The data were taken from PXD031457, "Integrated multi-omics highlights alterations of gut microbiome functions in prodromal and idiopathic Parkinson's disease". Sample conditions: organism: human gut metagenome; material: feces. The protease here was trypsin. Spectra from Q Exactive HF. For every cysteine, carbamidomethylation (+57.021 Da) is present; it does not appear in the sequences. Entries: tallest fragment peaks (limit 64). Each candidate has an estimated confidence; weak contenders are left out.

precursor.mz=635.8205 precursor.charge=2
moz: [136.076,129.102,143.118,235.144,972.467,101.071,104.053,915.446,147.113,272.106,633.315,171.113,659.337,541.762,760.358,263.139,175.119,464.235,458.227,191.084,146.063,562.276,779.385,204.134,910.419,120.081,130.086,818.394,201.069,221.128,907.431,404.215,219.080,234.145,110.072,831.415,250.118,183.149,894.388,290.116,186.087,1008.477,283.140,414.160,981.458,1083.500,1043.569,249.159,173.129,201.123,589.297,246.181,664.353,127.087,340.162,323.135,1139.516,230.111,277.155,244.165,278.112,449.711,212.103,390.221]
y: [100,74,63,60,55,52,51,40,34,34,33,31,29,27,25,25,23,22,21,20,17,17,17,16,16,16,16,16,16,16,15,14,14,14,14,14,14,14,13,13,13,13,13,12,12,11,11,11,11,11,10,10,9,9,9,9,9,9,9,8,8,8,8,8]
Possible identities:
* GIQGPGQACNLR, 99%
PTMs: only the fixed ones; Precursor error: +1.3 ppm; Share of listed intensity explained: 29%; Bond coverage: 7 of 11; Observed mass: 1269.626 Da; Specificity: one end was not made by the enzyme
Labelled peaks: 101.071 (Imm-Q) | 143.118 (a2) | 171.113 (b2) | 175.119 (y1) | 212.103 (int GPG) | 283.140 (int QGP) | 340.162 (int QGPG) | 449.711 (y8-NH3(2+)) | 458.227 (y8(2+)) | 562.276 (y4) | 633.315 (y5) | 818.394 (y7) | 915.446 (y8) | 972.467 (y9) | 1083.500 (y10-NH3)